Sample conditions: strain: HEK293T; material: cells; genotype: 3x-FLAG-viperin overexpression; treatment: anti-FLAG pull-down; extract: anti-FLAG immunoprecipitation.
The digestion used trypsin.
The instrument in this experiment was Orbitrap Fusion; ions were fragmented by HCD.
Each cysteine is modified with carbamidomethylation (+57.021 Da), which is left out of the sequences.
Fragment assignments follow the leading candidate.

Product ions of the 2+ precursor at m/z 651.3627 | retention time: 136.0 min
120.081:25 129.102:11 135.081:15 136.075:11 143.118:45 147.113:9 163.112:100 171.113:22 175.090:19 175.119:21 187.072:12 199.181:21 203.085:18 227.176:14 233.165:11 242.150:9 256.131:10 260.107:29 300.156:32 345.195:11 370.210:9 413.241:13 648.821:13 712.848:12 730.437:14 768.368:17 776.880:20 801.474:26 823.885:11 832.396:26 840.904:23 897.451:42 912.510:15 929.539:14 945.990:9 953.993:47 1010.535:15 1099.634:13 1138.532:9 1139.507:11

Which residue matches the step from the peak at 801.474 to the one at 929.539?
Gap: 128.065 | Match: glutamine (Q) | Residue mass: 128.059

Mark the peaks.
129.102	y1-H2O+
147.113	y1+
175.090	a2+
203.085	b2+
260.107	b3+
730.437	y6+
801.474	y7+
912.510	y8-NH3+
929.539	y8+
1099.634	y10+

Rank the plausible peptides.
MAGLQALEDIIK
Match probability: 99%

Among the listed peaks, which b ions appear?
b2 and b3.

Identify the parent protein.
HEAT repeat-containing protein 5B (HEATR5B, Q9P2D3), residues 1312 to 1323.

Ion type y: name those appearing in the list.
y1, y6, y7, y8 and y10.

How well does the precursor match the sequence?
The calculated m/z equals 651.3603; accordingly, the error equals +3.7 ppm.